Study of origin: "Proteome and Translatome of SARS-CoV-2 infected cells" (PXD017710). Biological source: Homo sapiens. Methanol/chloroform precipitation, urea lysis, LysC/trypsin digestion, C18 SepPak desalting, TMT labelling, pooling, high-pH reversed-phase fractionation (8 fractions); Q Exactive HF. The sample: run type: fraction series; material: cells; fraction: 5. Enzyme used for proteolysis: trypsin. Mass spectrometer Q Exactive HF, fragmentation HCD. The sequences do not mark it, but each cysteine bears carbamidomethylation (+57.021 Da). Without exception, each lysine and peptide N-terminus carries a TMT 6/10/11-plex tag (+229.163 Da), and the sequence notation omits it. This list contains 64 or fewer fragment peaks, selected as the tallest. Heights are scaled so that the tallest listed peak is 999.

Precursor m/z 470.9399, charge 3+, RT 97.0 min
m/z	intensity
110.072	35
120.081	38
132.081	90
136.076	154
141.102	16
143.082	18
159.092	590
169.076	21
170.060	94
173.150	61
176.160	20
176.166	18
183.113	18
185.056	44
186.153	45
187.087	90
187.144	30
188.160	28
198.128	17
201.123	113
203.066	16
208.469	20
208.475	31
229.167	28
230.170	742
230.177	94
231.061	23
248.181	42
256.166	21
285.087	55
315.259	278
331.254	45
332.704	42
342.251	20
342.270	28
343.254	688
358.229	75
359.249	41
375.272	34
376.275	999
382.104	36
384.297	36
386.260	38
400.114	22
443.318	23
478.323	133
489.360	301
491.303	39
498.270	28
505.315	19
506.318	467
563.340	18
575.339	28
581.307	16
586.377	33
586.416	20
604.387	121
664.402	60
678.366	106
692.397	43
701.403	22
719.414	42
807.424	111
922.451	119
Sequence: LYWDDLK [very strong]
Mods: only the fixed ones
Formula: C62[13C]8H105N11[15N]2O17
Theoretical neutral mass: 1409.7960 Da
Matched intensity: 74%
Bond coverage: 6 of 6
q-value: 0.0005
Protein match: Transferrin receptor protein 1 (TFRC, P02786)
Protein positions: 122-128
Precursor neutral mass: 1409.798 Da
Order not fixed by the main ion series: none
Marked peaks: 136.08 immonium Y, 159.09 immonium W, 203.07 int. DD-CO, 230.17 cleaved tag, 231.06 int. DD, 315.26 a1+, 343.25 b1+, 359.25 y1-NH3+, 376.28 y1+, 478.32 a2+, 489.36 y2+, 506.32 b2+, 586.38 y3-H2O+, 604.39 y3+, 664.40 a3+, 692.40 b3+, 701.40 y4-H2O+, 719.41 y4+, 807.42 b4+, 922.45 b5+